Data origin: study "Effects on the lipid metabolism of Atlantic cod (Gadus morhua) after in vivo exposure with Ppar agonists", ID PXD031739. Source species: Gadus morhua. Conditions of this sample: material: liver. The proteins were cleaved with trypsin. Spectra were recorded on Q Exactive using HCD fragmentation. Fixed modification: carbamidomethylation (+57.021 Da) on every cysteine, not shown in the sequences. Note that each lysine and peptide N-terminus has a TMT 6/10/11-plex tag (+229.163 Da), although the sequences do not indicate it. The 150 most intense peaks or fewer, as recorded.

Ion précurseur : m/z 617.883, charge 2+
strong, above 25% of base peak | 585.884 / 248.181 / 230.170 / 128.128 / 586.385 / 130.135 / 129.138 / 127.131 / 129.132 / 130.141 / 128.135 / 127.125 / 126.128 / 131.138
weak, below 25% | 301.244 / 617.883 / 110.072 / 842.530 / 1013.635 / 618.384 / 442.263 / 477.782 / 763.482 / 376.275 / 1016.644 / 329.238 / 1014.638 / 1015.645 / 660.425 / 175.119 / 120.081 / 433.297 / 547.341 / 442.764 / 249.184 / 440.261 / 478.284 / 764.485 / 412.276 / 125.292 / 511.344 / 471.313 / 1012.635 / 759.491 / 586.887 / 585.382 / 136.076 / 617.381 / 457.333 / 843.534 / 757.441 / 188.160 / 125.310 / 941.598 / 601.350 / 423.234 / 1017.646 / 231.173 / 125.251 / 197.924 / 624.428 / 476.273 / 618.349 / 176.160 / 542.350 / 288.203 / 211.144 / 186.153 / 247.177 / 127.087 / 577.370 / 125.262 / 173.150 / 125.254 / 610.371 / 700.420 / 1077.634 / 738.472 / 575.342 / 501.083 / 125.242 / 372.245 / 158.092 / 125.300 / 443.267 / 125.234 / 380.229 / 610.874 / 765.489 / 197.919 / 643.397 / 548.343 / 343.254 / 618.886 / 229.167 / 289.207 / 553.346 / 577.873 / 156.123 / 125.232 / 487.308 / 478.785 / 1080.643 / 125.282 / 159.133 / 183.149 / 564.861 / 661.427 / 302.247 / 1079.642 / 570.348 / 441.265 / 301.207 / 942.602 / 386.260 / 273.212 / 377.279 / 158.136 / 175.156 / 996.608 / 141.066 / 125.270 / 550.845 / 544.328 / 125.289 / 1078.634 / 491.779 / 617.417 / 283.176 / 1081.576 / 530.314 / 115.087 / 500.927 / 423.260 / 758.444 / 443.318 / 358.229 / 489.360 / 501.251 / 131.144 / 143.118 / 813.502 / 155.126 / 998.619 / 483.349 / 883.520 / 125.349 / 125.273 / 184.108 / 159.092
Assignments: 126.128 reporter; 127.125 reporter; 127.131 reporter; 128.128 reporter; 128.135 reporter; 129.132 reporter; 129.138 reporter; 130.135 reporter; 130.141 reporter; 131.138 reporter; 131.144 reporter; 230.170 cleaved tag; 231.173 cleaved tag M+1; 301.244 a1; 302.247 a1 M+1; 329.238 b1; 376.275 y1; 377.279 y1 M+1; 412.276 b2-CH4SO; 433.297 y2; 476.273 b2; 511.344 b3-CH4SO; 530.314 y3-NH3; 547.341 y3; 548.343 y3 M+1; 575.342 b3; 585.884 parent-CH4SO++; 586.385 parent-CH4SO++ M+1; 586.887 parent-CH4SO++ M+2; 617.883 parent++; 618.384 parent++ M+1; 618.886 parent++ M+2; 624.428 b4-CH4SO; 643.397 y4-NH3; 660.425 y4; 661.427 y4 M+1; 738.472 b5-CH4SO; 759.491 y5; 842.530 y6-CH4SO; 843.534 y6-CH4SO M+1
Best candidate: VM[Oxidation]VLNGK - high, 90%
Chemical formula: C49[13C]8H101N11[15N]2O14S
Calculated monoisotopic mass: 1233.7521 Da
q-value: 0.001
Precursor neutral mass: 1233.751 Da
Order taken from the database: none